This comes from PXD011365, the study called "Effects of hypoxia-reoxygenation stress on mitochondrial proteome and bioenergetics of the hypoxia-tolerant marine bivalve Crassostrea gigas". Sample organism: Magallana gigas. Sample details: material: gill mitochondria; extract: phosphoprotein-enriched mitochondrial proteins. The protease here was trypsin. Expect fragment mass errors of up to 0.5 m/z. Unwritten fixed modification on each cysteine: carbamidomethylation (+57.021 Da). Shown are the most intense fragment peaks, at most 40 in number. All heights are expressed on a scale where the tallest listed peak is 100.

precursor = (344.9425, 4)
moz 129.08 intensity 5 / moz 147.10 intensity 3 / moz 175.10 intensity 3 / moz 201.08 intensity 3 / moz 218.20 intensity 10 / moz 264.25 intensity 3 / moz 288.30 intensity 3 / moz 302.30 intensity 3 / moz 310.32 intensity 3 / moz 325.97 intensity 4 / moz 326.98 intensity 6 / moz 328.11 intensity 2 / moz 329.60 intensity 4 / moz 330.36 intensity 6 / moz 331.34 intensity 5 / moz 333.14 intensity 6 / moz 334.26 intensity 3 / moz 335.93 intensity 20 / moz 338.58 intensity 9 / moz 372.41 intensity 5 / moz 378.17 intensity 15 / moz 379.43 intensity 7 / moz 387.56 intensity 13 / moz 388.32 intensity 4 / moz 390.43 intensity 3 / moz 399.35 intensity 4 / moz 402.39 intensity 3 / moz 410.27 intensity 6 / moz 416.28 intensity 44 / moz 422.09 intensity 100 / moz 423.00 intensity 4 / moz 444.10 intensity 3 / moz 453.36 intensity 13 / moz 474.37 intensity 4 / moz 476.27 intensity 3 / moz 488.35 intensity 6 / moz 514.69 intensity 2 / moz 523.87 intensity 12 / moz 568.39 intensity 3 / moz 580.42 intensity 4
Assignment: IKTEMDKEALAK (99%)
PTMs: none
Calculated monoisotopic mass: 1375.7381 Da
Order not fixed by the main ion series: T3-E4, M5-D6, K7-E8
Identified fragments:
moz 129.08 intensity 5 ion ? / moz 147.10 intensity 3 ion y1 / moz 175.10 intensity 3 ion ? / moz 201.08 intensity 3 ion ? / moz 218.20 intensity 10 ion y2 / moz 264.25 intensity 3 ion ? / moz 288.30 intensity 3 ion ? / moz 302.30 intensity 3 ion ? / moz 310.32 intensity 3 ion ? / moz 325.97 intensity 4 ion ? / moz 326.98 intensity 6 ion ? / moz 328.11 intensity 2 ion ? / moz 329.60 intensity 4 ion ? / moz 330.36 intensity 6 ion y6++ / moz 331.34 intensity 5 ion ? / moz 333.14 intensity 6 ion ? / moz 334.26 intensity 3 ion ? / moz 335.93 intensity 20 ion ? / moz 338.58 intensity 9 ion ? / moz 372.41 intensity 5 ion ? / moz 378.17 intensity 15 ion ? / moz 379.43 intensity 7 ion ? / moz 387.56 intensity 13 ion y7++ or b10+++ / moz 388.32 intensity 4 ion ? / moz 390.43 intensity 3 ion ? / moz 399.35 intensity 4 ion ? / moz 402.39 intensity 3 ion y4 / moz 410.27 intensity 6 ion ? / moz 416.28 intensity 44 ion y11-H2O+++ or y11-NH3+++ / moz 422.09 intensity 100 ion y11+++ / moz 423.00 intensity 4 ion ? / moz 444.10 intensity 3 ion ? / moz 453.36 intensity 13 ion y8++ / moz 474.37 intensity 4 ion ? / moz 476.27 intensity 3 ion ? / moz 488.35 intensity 6 ion ? / moz 514.69 intensity 2 ion ? / moz 523.87 intensity 12 ion b9++ / moz 568.39 intensity 3 ion y10++ / moz 580.42 intensity 4 ion ?